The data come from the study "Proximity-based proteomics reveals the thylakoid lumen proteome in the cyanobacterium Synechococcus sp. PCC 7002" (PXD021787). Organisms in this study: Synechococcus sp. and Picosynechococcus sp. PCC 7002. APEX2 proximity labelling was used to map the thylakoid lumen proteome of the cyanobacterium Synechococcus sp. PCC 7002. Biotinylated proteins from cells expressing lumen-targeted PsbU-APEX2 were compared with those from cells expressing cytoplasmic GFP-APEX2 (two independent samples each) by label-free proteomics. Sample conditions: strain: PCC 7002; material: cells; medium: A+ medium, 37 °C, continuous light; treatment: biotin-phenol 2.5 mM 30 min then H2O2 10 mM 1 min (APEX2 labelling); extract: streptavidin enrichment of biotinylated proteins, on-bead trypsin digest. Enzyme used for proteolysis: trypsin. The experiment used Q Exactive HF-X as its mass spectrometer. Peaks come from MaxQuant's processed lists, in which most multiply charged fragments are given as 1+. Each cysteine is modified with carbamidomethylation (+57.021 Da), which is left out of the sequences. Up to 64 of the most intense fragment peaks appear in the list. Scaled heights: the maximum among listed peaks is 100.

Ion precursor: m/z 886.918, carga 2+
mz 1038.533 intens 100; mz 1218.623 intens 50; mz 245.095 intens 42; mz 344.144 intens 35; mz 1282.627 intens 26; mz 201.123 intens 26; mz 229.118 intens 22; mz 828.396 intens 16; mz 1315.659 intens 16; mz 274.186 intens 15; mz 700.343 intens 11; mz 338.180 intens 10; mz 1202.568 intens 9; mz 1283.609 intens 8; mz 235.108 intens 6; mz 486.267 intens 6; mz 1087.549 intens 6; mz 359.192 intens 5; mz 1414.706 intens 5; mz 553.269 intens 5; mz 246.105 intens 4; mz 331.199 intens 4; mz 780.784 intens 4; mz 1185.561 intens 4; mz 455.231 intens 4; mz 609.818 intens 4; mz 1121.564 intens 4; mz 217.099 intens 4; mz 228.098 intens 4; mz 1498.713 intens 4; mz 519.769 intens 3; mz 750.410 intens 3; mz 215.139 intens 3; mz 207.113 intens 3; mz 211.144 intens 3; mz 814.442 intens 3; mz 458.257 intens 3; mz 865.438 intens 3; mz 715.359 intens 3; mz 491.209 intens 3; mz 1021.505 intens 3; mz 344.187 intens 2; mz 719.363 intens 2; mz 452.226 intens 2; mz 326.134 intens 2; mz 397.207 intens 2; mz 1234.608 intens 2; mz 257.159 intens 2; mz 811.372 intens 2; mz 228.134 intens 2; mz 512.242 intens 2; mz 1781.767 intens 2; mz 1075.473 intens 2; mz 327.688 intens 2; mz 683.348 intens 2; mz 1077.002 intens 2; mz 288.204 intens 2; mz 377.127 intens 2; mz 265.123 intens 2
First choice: DLDFPM[Oxidation]PIQFTNYR
Conf.: confident
PTMs: oxidation on M6
Elemental formula: C81H117N19O24S
Calculated monoisotopic mass: 1771.8240 Da
Share of listed intensity explained: 75%
Bonds covered: 10 of 13
Protein match: Nucleotide-binding protein SYNPCC7002_A1983 (SYNPCC7002_A1983, B1XHQ1)
Fragment annotation: {"338.180": "y2", "452.226": "y3", "553.269": "y4", "700.343": "y5", "828.396": "y6", "1038.533": "y8", "519.769": "y8++", "1185.561": "y9", "1282.627": "y10", "715.359": "y11++", "229.118": "b2", "344.144": "b3", "491.209": "b4", "811.372": "y6-NH3", "1021.505": "y8-NH3", "1121.564": "y9-CH4SO", "1218.623": "y10-CH4SO", "683.348": "y11-CH4SO++", "326.134": "b3-H2O", "1202.568": "b10-H2O", "201.123": "a2", "211.144": "internal PI", "217.099": "internal PM[Oxidation]-CO", "245.095": "internal PM[Oxidation]", "455.231": "internal PM[Oxidation]PI", "486.267": "internal PIQF"}